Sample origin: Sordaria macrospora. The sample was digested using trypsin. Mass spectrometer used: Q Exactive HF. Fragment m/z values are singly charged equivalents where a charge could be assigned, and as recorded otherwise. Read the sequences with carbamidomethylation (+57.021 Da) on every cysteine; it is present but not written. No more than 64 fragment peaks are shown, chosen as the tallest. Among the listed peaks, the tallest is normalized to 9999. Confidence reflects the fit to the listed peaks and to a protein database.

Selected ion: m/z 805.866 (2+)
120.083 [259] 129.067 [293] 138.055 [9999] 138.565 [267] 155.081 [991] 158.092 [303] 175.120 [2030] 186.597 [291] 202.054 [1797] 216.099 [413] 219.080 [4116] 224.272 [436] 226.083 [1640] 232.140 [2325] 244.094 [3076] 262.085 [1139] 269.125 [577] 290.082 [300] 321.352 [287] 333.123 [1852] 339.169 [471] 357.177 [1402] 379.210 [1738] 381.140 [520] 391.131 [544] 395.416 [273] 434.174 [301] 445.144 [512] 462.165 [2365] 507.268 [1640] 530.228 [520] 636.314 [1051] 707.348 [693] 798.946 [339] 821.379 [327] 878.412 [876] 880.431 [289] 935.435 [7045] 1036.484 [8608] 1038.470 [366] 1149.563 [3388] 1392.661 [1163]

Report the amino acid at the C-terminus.
Arginine, symbol R.

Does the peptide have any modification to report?
Yes, record oxidation on M2.

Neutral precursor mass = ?
Take the m/z, subtract 1.00728, multiply what remains by 2, and you get 1609.717 Da.

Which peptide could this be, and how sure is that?
AM(+15.99)NELTGGNAEQFGR, almost certain

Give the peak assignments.
y1+ (175.120), y2+ (232.140), y3+ (379.210), y4+ (507.268), y5+ (636.314), y6+ (707.348), y7+ (821.379), y8+ (878.412), y9+ (935.435), y10+ (1036.484), y11+ (1149.563), y13+ (1392.661), b2+ (219.080), b3+ (333.123), b4+ (462.165), y1-NH3+ (158.092), b2-CH4SO+ (155.081), b3-CH4SO+ (269.125), b4-NH3+ (445.144), a4+ (434.174), int(TGG) (216.099), int(NE-H2O) (226.083), int(NE) (244.094), int(M(+15.99)N) (262.085), int(NEL-H2O) (339.169), int(NEL) (357.177), int(M(+15.99)NE) (391.131), immonium F (120.083)